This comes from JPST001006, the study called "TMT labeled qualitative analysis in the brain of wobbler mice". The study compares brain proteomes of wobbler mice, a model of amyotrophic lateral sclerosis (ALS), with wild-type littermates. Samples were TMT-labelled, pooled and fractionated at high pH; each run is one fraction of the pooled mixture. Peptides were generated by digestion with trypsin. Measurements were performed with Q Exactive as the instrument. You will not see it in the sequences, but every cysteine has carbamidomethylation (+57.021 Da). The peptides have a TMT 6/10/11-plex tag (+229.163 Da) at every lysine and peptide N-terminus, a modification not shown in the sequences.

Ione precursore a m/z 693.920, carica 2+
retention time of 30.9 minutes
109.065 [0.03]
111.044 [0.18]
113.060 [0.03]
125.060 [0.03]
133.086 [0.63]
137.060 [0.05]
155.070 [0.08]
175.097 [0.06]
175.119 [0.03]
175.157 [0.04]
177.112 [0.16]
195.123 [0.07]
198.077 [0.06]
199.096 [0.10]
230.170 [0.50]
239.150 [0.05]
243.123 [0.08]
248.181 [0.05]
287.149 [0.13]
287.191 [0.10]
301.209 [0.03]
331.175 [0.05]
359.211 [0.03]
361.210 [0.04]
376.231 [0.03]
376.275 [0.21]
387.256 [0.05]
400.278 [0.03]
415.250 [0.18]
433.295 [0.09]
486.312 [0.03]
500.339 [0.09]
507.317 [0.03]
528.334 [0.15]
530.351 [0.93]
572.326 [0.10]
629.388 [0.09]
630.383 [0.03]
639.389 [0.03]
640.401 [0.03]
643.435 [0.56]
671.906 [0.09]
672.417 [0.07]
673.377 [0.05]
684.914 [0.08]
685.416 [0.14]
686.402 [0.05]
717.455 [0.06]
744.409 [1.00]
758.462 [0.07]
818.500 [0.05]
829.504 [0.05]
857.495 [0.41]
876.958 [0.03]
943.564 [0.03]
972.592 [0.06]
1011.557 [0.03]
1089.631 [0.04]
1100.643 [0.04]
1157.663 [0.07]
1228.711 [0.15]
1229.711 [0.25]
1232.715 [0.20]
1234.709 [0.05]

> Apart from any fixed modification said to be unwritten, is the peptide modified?
No, there is none to report.

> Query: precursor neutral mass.
1385.825 Da, i.e. (m/z − 1.00728) × 2.

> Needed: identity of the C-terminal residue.
Lysine (K).

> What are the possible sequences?
GQLTDIPGK (almost certain)

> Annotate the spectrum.
230.170	intact tag
287.191	b1
376.275	y1
387.256	a2
415.250	b2
433.295	y2
500.339	a3
528.334	b3
530.351	y3
629.388	b4
643.435	y4
684.914	prec-H2O++
685.416	prec-NH3++
744.409	b5
758.462	y5
857.495	b6
972.592	y7
1011.557	b8
1100.643	y8

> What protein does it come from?
Lysophospholipid acyltransferase 5 (Lpcat3, Q91V01), residues 214 to 222.

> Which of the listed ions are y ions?
y1, y2, y3, y4, y5, y7 and y8.

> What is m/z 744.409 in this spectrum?
The peak at m/z 744.409 is assigned to b5, which represents the first 5 residues (GQLTD), charge 1+.

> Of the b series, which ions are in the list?
b1, b2, b3, b4, b5, b6 and b8.